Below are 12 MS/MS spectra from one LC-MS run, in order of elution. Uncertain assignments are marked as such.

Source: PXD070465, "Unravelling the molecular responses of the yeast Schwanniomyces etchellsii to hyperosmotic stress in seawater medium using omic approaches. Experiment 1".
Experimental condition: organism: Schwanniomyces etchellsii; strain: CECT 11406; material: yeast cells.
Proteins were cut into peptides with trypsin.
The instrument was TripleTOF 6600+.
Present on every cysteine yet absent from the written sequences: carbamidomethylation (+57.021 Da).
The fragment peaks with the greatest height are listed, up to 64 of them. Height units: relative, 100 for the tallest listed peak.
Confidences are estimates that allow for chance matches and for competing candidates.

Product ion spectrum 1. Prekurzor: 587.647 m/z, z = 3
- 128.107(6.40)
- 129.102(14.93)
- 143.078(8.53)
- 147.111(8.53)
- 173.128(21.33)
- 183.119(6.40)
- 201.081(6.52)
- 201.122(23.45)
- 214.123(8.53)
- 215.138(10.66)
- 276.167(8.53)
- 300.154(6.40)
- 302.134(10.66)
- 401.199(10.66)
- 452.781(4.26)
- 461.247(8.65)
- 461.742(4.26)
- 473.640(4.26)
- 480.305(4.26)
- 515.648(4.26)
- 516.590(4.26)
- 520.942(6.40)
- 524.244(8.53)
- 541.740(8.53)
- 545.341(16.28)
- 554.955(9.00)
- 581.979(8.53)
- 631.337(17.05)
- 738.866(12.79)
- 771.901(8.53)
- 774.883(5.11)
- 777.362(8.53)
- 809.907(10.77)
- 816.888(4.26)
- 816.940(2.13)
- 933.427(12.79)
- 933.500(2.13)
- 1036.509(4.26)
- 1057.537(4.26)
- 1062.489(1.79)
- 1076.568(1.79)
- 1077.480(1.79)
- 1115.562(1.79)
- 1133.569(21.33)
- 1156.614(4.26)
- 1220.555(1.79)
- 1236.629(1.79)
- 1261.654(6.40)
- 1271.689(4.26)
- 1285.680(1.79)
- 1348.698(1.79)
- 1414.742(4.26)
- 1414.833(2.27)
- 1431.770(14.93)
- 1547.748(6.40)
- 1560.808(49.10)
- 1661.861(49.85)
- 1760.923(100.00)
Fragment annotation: 147.111 y_1 +K | 461.247 y_8++ | 1036.509 y_9 +D | 1133.569 y_10 +P | 1261.654 y_11 +K | 631.337 y_11++ | 1431.770 y_13 +AV | 1560.808 y_14 +E | 520.942 y_14+++ | 1661.861 y_15 +T | 201.122 b_2 +VT | 401.199 b_4 +EA | 129.102 y_1-H2O | 1115.562 y_10-H2O | 1414.742 y_13-NH3 | 771.901 y_14-H2O++ | 173.128 a_2 | 581.979 precursor-NH3+++ | 1760.923 precursor | 215.138 int(TL) | 300.154 int(EAV) | 302.134 int(TEA)
Match: VTEAVKPDSEKSTLEK (confidence 0.99)
Monoisotopic mass: 1759.9204 Da

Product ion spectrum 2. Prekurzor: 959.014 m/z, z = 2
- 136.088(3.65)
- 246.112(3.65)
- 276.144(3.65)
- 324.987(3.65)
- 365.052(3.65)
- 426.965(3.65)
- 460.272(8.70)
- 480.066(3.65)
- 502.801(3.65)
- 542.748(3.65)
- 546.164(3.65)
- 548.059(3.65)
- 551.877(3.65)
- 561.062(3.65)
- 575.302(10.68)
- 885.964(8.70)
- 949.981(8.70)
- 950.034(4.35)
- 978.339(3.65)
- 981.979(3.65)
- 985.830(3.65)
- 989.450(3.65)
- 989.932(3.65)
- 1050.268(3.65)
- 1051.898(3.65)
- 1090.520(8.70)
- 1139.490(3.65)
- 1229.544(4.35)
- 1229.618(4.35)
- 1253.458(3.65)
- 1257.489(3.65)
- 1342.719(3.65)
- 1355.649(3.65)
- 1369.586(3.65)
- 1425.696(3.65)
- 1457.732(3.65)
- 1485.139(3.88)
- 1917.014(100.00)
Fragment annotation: 460.272 y_4 | 575.302 y_5 +D | 1229.618 b_11 | 1342.719 b_12 +L | 1457.732 b_13 +D | 885.964 b_16++ +ALE | 542.748 b_10-NH3++ | 1917.014 precursor
Match: LTLASQEKDDKLDALEK (confidence 0.90)
Monoisotopic mass: 1916.0102 Da

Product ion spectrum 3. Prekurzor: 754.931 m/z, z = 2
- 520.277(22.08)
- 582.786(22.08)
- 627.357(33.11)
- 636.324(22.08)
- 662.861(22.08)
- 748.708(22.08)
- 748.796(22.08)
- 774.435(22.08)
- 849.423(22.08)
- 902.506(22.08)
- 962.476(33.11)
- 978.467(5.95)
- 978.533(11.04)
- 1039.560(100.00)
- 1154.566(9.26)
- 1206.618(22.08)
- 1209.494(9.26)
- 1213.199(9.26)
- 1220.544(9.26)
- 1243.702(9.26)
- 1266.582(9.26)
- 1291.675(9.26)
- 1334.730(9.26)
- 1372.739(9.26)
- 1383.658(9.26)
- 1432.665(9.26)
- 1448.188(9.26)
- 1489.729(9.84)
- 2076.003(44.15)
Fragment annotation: 774.435 y_7 | 902.506 y_8 +Q | 1039.560 y_9 +H | 520.277 y_9++ | 627.357 y_11++ +TI | 662.861 y_12++ +A | 1334.730 b_13
Match: ALATIHQNTIASIR (confidence 0.90)
Monoisotopic mass: 1507.8471 Da

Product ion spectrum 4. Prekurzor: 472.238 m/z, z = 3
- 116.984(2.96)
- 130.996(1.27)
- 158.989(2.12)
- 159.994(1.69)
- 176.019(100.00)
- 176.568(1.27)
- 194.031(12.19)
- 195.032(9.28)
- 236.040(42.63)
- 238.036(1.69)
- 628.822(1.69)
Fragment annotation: 628.822 y_11++
Match: ASIDNHSPFADIK (confidence 0.60)

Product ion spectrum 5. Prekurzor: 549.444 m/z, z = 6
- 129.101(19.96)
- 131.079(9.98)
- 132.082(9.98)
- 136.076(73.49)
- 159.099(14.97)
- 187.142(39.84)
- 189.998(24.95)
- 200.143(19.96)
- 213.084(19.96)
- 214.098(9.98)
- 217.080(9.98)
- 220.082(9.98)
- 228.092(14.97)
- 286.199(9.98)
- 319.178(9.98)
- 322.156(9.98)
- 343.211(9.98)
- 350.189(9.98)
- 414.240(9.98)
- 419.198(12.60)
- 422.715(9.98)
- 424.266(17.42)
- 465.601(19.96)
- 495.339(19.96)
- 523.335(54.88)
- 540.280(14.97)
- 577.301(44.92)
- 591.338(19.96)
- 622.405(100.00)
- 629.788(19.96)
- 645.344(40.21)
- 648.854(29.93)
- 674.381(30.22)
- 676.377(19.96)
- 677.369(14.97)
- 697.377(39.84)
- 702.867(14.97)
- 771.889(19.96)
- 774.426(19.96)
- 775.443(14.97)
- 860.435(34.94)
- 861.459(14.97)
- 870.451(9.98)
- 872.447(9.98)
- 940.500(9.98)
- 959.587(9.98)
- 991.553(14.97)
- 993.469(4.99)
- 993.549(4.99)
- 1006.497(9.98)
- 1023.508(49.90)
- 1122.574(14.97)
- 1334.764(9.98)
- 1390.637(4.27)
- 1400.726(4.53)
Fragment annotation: 343.211 y_3 +PAR | 414.240 y_4 +A | 577.301 y_5 +Y | 676.377 y_6 +V | 775.443 y_7 +V | 771.889 y_13++ | 940.500 y_16++ +TVH | 187.142 a_2 | 136.076 imm(Y)
Match: TIDGEVHAYPTVETVHKDNICHVVYAPAR (confidence 0.90)
Monoisotopic mass: 3290.6142 Da

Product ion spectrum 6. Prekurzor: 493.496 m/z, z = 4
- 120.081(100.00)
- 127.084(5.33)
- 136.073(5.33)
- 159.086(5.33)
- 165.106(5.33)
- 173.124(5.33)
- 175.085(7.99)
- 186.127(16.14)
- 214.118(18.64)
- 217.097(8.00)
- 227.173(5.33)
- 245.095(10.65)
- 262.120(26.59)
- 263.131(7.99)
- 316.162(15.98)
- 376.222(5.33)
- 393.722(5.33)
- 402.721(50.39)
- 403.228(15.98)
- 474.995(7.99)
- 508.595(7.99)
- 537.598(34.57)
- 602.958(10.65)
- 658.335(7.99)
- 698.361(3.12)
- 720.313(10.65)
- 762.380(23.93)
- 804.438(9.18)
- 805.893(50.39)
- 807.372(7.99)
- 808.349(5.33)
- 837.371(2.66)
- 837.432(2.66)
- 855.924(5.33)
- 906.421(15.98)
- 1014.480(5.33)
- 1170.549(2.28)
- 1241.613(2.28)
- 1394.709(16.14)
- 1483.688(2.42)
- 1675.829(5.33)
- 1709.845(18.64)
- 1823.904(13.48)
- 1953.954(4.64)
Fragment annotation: 804.438 y_6 | 402.721 y_6++ | 1394.709 y_11 | 762.380 y_12++ +E | 508.595 y_12+++ | 805.893 y_13++ +S | 537.598 y_13+++ | 1709.845 y_14 +V | 1823.904 y_15 +N | 262.120 b_2 +FN | 393.722 y_6-H2O++ | 245.095 b_2-NH3 | 214.118 int(NV) | 658.335 int(PQRFE) | 120.081 imm(F)
Match: FNVSEAFEKDPQRFEK (confidence 0.90)
Monoisotopic mass: 1969.9534 Da

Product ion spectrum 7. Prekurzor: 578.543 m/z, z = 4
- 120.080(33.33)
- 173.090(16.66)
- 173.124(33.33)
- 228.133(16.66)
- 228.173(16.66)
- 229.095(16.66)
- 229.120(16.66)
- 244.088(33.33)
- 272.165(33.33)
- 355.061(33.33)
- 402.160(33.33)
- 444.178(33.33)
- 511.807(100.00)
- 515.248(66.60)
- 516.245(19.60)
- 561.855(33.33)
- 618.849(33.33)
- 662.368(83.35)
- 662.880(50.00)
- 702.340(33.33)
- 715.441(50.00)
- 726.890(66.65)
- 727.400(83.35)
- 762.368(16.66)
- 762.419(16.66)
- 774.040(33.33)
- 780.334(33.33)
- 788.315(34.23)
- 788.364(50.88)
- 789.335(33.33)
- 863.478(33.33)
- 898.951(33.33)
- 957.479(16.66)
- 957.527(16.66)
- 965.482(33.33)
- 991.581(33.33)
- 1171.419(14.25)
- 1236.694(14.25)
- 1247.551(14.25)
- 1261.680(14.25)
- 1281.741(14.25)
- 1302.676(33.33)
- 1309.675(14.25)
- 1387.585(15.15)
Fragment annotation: 511.807 y_9++ | 1236.694 y_11 +DV | 618.849 y_11++ | 662.368 y_12++ +S | 726.890 y_13++ +E | 762.419 y_14++ +A | 898.951 y_17++ +ASD | 244.088 b_2 +NE | 402.160 b_4 +SA | 515.248 b_5 +I
Match: NESAIASDAESDVEVVPGRPIR (confidence 0.90)
Monoisotopic mass: 2310.1452 Da

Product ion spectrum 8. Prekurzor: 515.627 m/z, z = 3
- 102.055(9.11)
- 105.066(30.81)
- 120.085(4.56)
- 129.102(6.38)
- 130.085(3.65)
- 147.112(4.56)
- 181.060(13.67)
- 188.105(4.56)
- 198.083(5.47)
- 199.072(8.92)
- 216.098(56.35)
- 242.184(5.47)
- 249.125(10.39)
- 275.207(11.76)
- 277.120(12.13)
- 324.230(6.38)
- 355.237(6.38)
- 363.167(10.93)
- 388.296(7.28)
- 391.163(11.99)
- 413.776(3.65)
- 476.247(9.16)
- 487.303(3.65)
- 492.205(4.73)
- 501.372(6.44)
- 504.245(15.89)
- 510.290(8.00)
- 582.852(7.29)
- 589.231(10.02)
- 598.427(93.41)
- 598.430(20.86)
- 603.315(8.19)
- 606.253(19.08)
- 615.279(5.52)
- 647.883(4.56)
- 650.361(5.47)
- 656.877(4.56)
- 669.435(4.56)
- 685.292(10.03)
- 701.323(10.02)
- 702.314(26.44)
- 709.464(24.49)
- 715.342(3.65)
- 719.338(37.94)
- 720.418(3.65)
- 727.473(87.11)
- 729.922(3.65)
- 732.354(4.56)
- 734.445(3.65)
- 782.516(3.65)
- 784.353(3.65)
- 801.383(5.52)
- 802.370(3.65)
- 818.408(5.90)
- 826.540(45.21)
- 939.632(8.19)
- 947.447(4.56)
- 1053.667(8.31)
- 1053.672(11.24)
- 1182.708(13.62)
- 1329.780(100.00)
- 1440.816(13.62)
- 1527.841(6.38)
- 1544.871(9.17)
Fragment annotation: 147.112 y_1 +K | 275.207 y_2 +K | 388.296 y_3 +I | 501.372 y_4 +L | 598.430 y_5 +P | 727.473 y_6 +E | 826.540 y_7 +V | 413.776 y_7++ | 939.632 y_8 +L | 1053.667 y_9 +N | 1182.708 y_10 +E | 1329.780 y_11 +F | 216.098 b_2 +SQ | 363.167 b_3 +F | 492.205 b_4 +E | 606.253 b_5 +N | 719.338 b_6 +L | 818.408 b_7 +V | 947.447 b_8 +E | 129.102 y_1-H2O | 130.085 y_1-NH3 | 709.464 y_6-H2O | 355.237 y_6-H2O++ | 582.852 y_10-H2O++ | 656.877 y_11-NH3++ | 1440.816 y_12-NH3 | 720.418 y_12-H2O++ | 199.072 b_2-NH3 | 589.231 b_5-NH3 | 701.323 b_6-H2O | 702.314 b_6-NH3 | 801.383 b_7-NH3 | 188.105 a_2 | 1544.871 precursor | 249.125 int(FE-CO) | 277.120 int(FE) | 324.230 int(PLI) | 391.163 int(FEN) | 504.245 int(FENL) | 102.055 imm(E)
Match: SQFENLVEPLIKK (confidence 0.99)
Monoisotopic mass: 1543.8610 Da

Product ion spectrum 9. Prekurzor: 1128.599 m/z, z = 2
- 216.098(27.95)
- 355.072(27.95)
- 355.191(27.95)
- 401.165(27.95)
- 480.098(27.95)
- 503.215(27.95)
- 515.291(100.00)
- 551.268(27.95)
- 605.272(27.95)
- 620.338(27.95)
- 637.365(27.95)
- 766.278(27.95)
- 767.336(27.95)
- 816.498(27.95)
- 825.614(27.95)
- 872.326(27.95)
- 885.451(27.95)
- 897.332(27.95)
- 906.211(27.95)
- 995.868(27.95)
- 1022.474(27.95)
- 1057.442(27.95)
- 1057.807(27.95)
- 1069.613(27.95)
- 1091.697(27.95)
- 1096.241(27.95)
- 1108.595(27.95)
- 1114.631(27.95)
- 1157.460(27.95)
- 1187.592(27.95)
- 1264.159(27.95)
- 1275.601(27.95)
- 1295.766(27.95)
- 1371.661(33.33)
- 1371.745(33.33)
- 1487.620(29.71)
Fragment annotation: 515.291 y_5 | 885.451 y_9 | 1295.766 y_13 | 216.098 b_2 +TN | 1187.592 b_11 | 1371.745 b_13 +AL | 503.215 b_5-H2O | 637.365 int(PNQIIA)
Match: TNTGFTPNQIIALDAAIPEAAK (confidence 0.60)

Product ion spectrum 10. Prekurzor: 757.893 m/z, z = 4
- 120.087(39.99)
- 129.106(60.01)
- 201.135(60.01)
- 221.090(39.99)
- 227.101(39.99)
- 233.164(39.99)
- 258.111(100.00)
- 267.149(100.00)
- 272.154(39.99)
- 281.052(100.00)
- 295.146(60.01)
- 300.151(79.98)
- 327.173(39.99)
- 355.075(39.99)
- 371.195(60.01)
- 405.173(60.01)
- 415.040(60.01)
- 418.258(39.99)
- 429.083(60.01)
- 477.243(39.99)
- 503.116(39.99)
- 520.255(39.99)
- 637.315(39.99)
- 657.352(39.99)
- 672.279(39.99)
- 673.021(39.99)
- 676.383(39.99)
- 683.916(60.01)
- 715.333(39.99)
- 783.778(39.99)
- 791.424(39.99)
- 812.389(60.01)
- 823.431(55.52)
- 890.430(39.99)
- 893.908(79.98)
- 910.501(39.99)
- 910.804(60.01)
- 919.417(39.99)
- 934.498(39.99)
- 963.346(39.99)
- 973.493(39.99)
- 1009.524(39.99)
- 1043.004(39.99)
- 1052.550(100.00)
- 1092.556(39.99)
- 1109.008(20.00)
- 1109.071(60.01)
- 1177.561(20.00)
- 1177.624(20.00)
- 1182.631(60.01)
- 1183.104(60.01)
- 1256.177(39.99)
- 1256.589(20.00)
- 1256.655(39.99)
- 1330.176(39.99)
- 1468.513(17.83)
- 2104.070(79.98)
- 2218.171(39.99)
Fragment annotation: 418.258 y_4 | 973.493 y_17++ | 673.021 y_18+++ +A | 2104.070 y_19 +S | 1052.550 y_19++ | 1109.071 y_20++ +L | 1182.631 y_21++ +F | 1256.177 y_22++ +F | 300.151 b_3 +IGE | 371.195 b_4 +A | 812.389 b_7 +FFF | 405.173 int(GEAF)
Match: IGEAFFFLSADQATLKIEKQDEELASK (confidence 0.90)
Monoisotopic mass: 3027.5441 Da

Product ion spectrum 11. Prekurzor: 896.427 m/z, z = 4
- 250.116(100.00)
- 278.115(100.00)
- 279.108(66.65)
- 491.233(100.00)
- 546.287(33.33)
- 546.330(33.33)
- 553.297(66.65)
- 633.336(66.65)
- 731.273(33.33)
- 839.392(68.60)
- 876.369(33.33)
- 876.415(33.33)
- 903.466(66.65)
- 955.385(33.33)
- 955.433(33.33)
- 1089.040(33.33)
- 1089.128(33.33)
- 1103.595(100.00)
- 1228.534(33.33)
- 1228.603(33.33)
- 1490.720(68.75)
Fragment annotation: 839.392 y_6 | 876.415 y_16++ | 278.115 b_2 +NY | 491.233 b_4 +NV | 1490.720 b_13 | 250.116 a_2
Match: NYNVLPACIDKDSDLLPDLGSGSALDFMYHNK (confidence 0.60)

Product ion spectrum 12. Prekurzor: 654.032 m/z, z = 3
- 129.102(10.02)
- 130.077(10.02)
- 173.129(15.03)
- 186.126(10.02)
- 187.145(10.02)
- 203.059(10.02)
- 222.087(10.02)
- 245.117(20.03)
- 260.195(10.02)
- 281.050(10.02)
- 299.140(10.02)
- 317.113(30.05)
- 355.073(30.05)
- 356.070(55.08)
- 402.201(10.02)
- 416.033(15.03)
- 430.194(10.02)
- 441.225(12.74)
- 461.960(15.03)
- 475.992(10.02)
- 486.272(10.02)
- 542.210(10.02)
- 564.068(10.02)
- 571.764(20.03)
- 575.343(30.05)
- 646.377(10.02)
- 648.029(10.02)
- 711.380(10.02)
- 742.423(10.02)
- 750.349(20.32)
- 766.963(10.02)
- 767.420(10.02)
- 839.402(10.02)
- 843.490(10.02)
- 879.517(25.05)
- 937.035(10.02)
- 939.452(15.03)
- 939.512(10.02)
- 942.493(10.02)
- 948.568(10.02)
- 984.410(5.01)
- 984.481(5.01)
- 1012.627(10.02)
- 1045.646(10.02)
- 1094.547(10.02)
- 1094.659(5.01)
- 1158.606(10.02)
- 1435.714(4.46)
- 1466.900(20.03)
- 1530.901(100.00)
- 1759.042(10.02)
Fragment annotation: 575.343 y_5 | 948.568 y_8 +FLI | 1045.646 y_9 +P | 1530.901 y_13 | 879.517 y_15++ +NL | 937.035 y_16++ +D | 317.113 b_3 +SDN | 430.194 b_4 +L | 129.102 y_1-H2O | 1466.900 y_13-CH4SO | 402.201 a_4 | 648.029 precursor-H2O+++
Match: SDNLPM(ox)IKPFLISVLEK (confidence 0.90)
Monoisotopic mass: 1959.0751 Da